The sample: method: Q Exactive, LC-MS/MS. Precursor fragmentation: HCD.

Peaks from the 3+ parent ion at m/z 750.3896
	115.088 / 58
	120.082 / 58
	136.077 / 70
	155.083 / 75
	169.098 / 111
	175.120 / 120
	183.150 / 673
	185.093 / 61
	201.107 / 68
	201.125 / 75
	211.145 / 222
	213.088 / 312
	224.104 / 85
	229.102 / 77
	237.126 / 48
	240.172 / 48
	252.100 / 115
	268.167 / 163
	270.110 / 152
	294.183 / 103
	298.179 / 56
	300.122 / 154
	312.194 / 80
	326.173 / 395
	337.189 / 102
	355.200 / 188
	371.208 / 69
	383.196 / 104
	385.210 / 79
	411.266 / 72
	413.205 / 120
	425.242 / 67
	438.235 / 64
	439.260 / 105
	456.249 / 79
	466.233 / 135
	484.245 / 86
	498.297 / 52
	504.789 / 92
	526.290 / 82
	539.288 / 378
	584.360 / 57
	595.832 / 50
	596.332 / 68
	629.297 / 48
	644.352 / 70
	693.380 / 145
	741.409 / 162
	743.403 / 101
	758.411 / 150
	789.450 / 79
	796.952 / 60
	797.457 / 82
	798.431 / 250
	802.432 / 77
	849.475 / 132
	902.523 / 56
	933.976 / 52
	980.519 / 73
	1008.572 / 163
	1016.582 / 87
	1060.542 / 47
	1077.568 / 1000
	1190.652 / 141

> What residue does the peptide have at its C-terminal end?
Arginine (R)

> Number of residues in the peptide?
It contains 21 residues.

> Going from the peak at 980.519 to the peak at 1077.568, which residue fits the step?
Taking the difference yields 97.049, in agreement with proline (P), residue mass 97.053.

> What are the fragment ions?
y1+ +R 175.120; y5+ 596.332; y6+ +P 693.380; y8+ +VG 849.475; y8++ 425.242; y9+ +M 980.519; y10+ +P 1077.568; y10++ 539.288; y11+ +L 1190.652; y11++ 595.832; y14++ +PDI 758.411; y17++ +TYS 933.976; b3+ +N(+0.98)GP 270.110; b4+ +I 383.196; b5+ +T 484.245; y10-NH3+ 1060.542; b3-H2O+ 252.100; b5-H2O+ 466.233; b6-H2O+ 629.297; a4+ 355.200; a5+ 456.249; internal GPI 268.167; internal PIT-H2O 294.183; internal SPD 300.122; internal PIT 312.194; internal PDI 326.173; internal SPDI 413.205; internal PDIL 439.260; imm Y 136.077

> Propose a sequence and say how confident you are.
* N(+0.98)GPITYSPDILPMVGPHQGVR [98%]

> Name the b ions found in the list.
b3, b4 and b5.

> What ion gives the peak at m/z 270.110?
The peak at m/z 270.110 comes from b3+, that is, the first 3 residues (NGP), charge 1+.